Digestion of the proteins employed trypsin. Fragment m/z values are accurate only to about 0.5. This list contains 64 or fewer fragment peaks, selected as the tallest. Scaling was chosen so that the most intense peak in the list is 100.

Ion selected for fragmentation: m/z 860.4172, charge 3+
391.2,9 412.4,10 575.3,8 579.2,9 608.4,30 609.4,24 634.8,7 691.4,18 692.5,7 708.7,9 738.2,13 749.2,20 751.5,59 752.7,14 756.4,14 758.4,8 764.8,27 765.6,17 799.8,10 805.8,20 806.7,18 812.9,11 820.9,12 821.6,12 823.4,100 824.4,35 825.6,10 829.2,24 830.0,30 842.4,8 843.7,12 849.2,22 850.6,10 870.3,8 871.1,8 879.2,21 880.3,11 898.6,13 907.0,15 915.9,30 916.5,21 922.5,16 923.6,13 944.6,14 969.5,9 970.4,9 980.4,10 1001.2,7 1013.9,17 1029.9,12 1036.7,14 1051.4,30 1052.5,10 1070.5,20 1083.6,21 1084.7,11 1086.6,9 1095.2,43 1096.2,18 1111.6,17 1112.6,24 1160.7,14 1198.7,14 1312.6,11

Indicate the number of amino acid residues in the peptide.
The peptide has 23 residues.

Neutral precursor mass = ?
2578.230 Da, where the mass equals 3 times (m/z − 1.00728).

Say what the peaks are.
| m/z | ion |
|---|---|
| 391.2 | y3 |
| 412.4 | y7(2+) or b8-H2O(2+) |
| 579.2 | y5 |
| 691.4 | b13(2+) or y12-H2O(2+) |
| 749.2 | y13(2+) |
| 764.8 | b14(2+) |
| 805.8 | y14(2+) |
| 823.4 | y7 |
| 824.4 | y7 M+1 |
| 879.2 | b16(2+) |
| 922.5 | y8 |
| 969.5 | b9 |
| 1001.2 | b18(2+) |
| 1051.4 | y9 |
| 1052.5 | y9 M+1 |
| 1083.6 | b10 |
| 1084.7 | b10 M+1 |
| 1095.2 | b20(2+) |
| 1198.7 | y10 |
| 1312.6 | y11 |

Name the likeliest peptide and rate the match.
LFSVTGHVQNPSNFEVPM[Oxidation]GMPFK
Estimated confidence: 90%
Competing matches: LFSVTGHVQNPSNFEVPMGM[Oxidation]PFK (5%)
The site of the modification is ambiguous.

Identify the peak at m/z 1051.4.
The ion y9 accounts for m/z 1051.4: the last 9 residues (EVPMGMPFK), charge 1+.

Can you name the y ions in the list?
y3, y5, y7, y8, y9, y10, y11, y13 and y14.

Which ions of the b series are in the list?
b9, b10, b14, b16, b18 and b20.

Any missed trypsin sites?
Missed sites: 0.